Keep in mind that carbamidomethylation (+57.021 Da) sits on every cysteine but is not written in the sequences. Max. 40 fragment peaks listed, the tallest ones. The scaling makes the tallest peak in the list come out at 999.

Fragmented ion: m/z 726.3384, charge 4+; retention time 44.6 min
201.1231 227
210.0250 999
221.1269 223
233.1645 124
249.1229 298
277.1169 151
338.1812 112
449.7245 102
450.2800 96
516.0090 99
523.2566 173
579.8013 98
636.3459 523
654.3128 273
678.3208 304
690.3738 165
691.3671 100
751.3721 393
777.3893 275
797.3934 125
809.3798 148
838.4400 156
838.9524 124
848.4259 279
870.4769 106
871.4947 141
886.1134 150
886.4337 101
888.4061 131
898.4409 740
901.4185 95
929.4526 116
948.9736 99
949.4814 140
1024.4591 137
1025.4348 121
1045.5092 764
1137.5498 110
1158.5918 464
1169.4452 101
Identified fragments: 450.2800: y3 +KFR, 636.3459: y5 +GE, 751.3721: y6 +D, 898.4409: y7 +F, 449.7245: y7^2, 1045.5092: y8 +F, 523.2566: y8^2, 1158.5918: y9 +L, 579.8013: y9^2, 809.3798: y21^3, 901.4185: y23^3 +FE, 201.1231: b2 +VT, 221.1269: internal TF-CO, 249.1229: internal TF, 277.1169: internal FE
Peptide matches: {"VTFEGSSEDYKESDAVLFFDGEKFR": "90%"}
Mods: none | Elemental formula: C131H188N30O45 | Calculated monoisotopic mass: 2901.3345 Da | Share of listed intensity explained: 49% | Cleavages seen: 8 of 24 | Measured neutral mass: 2901.324 Da

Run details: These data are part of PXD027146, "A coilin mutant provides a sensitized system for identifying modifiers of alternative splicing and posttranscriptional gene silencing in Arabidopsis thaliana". Species sampled: Arabidopsis thaliana. Recorded for this sample: strain: Col-0; material: seedlings; time: 2 weeks old. The proteins had been digested by trypsin. Fragmentation: HCD; instrument: Q Exactive.